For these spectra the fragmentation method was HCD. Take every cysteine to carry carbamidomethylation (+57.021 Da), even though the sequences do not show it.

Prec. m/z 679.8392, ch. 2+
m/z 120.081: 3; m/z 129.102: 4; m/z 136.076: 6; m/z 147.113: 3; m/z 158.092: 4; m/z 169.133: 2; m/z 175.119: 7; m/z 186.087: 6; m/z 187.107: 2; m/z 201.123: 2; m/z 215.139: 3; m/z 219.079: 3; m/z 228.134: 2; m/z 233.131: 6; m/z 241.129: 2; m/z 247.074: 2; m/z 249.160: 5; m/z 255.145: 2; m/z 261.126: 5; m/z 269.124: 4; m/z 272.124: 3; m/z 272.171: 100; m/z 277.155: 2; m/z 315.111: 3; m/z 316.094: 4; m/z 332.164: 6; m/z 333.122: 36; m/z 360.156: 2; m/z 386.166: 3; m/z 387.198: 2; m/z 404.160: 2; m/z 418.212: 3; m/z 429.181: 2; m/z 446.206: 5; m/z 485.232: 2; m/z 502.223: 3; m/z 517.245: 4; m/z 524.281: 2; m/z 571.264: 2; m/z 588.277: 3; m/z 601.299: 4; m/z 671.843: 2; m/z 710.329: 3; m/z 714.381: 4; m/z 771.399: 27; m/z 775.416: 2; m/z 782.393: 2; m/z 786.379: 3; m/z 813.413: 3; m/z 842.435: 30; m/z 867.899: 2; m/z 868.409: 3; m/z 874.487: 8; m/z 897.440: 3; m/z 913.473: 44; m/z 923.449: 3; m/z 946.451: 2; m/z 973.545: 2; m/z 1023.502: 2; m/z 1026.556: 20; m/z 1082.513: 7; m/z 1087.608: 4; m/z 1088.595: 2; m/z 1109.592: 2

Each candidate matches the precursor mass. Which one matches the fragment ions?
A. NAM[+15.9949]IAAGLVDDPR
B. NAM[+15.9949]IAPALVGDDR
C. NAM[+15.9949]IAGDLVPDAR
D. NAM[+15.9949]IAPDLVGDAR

A.

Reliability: 99%
Peak annotations:
158.092	a2
175.119	y1
186.087	b2
219.079	int AM[+15.9949]
233.131	int M[+15.9949]I-28
255.145	y2-17
261.126	int M[+15.9949]I
269.124	b3-64
272.171	y2
315.111	b3-18
316.094	b3-17
332.164	int AM[+15.9949]I
333.122	b3
387.198	y3
418.212	a4
429.181	b4-17
446.206	b4
502.223	y4
517.245	b5
524.281	b6-64
588.277	b6
601.299	y5
714.381	y6
771.399	y7
842.435	y8
913.473	y9
1026.556	y10
1109.592	y11-64